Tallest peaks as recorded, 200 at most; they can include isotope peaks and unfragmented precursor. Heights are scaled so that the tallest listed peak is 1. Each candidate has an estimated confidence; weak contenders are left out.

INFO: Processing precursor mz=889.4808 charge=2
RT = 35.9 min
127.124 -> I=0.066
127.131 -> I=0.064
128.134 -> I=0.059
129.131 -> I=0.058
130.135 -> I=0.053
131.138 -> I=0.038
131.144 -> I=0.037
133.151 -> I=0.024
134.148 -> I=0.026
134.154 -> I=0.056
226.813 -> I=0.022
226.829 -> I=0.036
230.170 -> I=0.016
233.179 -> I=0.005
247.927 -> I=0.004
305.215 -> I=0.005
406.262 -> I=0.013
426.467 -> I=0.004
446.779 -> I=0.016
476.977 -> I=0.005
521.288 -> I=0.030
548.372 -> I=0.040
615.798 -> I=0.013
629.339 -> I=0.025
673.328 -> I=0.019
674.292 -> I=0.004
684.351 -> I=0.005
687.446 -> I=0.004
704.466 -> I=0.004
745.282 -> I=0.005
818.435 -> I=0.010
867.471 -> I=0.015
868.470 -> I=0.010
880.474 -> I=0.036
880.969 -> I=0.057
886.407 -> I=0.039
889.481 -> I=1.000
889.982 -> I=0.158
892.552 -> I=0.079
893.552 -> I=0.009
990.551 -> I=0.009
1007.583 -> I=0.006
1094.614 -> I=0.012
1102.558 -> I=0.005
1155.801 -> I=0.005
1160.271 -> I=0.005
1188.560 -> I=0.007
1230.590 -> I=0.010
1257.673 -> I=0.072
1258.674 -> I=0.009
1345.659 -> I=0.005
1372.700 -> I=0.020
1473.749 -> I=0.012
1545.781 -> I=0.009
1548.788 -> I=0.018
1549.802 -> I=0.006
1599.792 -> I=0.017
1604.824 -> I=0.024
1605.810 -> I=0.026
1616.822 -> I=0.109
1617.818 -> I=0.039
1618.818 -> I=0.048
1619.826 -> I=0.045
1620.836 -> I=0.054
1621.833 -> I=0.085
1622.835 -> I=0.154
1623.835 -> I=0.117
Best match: [+304.2071]-TDYSDSTRPK[+304.2071]
Confidence: near certain, 99%
Modifications: a TMTpro tag on the N-terminus and a TMTpro tag on K10
Formula: C64[13C]14H126N16[15N]4O26
Monoisotopic mass: 1776.9503 Da
Mass error: -1.8 ppm
Share of listed intensity explained: 70%
From protein: Uncharacterized protein (Bd1904, Q6MLV0)
Residues whose order the peaks leave open: S6-T7, P9-K10
Matched peaks: 127.12 tag reporter, 127.13 tag reporter, 128.13 tag reporter, 129.13 tag reporter, 130.14 tag reporter, 131.14 tag reporter, 131.14 tag reporter, 133.15 tag reporter, 134.15 tag reporter, 134.15 tag reporter, 305.22 tag ion, 406.26 b1, 446.78 y5++, 521.29 b2, 548.37 y2, 615.80 b8++, 629.34 y8++, 684.35 b3, 687.45 y3-NH3, 704.47 y3, 880.47 prec-H2O++, 880.97 prec-NH3++, 886.41 b5, 889.48 prec++, 889.98 prec++ 13C, 892.55 y5, 893.55 y5 13C, 990.55 y6-NH3, 1007.58 y6, 1094.61 y7, 1230.59 b8, 1257.67 y8, 1258.67 y8 13C, 1372.70 y9

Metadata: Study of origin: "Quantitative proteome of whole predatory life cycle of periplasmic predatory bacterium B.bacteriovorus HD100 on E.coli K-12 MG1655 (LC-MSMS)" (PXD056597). Sample origin: Bdellovibrio bacteriovorus HD100. The sample was digested using trypsin. Instrument | Orbitrap Fusion Lumos.